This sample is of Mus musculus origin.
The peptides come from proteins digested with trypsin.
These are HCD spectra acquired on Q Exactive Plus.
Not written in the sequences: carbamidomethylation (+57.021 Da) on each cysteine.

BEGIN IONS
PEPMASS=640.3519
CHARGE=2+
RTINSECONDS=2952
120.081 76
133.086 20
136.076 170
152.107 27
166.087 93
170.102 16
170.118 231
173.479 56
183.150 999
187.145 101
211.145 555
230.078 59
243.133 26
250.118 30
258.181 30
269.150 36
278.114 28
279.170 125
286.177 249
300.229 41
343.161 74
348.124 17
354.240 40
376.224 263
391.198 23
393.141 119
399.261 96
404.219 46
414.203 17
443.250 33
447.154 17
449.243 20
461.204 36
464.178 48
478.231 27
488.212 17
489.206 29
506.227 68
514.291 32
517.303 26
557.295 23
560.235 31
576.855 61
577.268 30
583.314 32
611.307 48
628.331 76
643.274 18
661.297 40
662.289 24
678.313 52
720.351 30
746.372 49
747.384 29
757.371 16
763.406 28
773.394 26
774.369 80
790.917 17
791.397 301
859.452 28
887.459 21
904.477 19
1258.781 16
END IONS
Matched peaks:
166.087,y1+ +F
279.170,y2+ +I
376.224,y3+ +P
286.177,b2+ +AK[hydroxyisobutyryl]
399.261,b3+ +I
514.291,b4+ +D
628.331,b5+ +N
791.397,b6+ +Y
904.477,b7+ +I
269.150,b2-NH3+
611.307,b5-NH3+
773.394,b6-H2O+
774.369,b6-NH3+
887.459,b7-NH3+
258.181,a2+
763.406,a6+
343.161,internal-IDN
391.198,internal-NYI
393.141,internal-DNY
443.250,internal-K[hydroxyisobutyryl]ID
506.227,internal-IDNY
557.295,internal-K[hydroxyisobutyryl]IDN
120.081,immonium F
136.076,immonium Y
Putative peptide: AK[hydroxyisobutyryl]IDNYIPIF, 90%
Theoretical neutral mass: 1278.6860 Da
Precursor mass error: +2.5 ppm
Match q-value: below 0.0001
Protein: V-type proton ATPase subunit d 1 (Atp6v0d1, P51863)
Location: 342-351
Taxon: Mus musculus
Observed mass: 1278.689 Da
Order not fixed by the main ion series: A1-K2